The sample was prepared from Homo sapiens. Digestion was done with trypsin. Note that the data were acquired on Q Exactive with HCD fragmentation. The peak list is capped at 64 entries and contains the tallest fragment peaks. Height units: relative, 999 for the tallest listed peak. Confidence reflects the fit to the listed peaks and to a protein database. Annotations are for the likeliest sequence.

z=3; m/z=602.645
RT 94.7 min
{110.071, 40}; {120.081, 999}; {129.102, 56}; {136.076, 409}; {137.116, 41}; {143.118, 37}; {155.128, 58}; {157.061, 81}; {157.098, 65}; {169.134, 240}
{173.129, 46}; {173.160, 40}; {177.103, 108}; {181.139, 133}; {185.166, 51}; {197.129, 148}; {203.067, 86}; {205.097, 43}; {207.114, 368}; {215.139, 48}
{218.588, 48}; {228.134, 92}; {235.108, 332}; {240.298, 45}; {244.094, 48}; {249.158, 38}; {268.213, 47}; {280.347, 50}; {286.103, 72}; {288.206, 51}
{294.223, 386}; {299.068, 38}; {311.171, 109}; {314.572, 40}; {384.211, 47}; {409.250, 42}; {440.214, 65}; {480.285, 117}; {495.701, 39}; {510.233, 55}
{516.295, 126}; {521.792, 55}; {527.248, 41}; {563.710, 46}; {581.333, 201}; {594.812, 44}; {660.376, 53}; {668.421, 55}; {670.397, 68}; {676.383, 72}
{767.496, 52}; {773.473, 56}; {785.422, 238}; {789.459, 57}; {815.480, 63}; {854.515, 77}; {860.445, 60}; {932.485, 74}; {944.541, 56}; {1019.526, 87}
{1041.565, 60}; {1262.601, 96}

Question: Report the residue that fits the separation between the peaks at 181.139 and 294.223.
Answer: The step is 113.084; leucine or isoleucine (L/I) has residue mass 113.084 and matches it.

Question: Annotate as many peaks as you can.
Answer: y1 +R[Label:13C(6)] = 181.139; y2 +L = 294.223; y3 +D = 409.250; y4 +A = 480.285; y5 +T = 581.333; y7 +GF = 785.422; y8 +F = 932.485; y9 +S = 1019.526; y11 +NE = 1262.601; b2 +AY = 235.108; y7-H2O 2+ = 384.211; a2 = 207.114; int. PV-CO = 169.134; int. FG-CO = 177.103; int. PV = 197.129; int. FG = 205.097; int. NE = 244.094; int. PVN = 311.171; int. PVNE = 440.214; int. PVNES = 527.248; imm(F) = 120.081; imm(Y) = 136.076

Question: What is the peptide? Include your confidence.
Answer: AYLPVNESFGFTADLR[Label:13C(6)], almost certain

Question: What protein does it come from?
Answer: Elongation factor 2 (EEF2, P13639), residues 786 to 801.

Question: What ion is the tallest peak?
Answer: m/z 120.081 is identified as imm(F), representing the immonium ion of phenylalanine.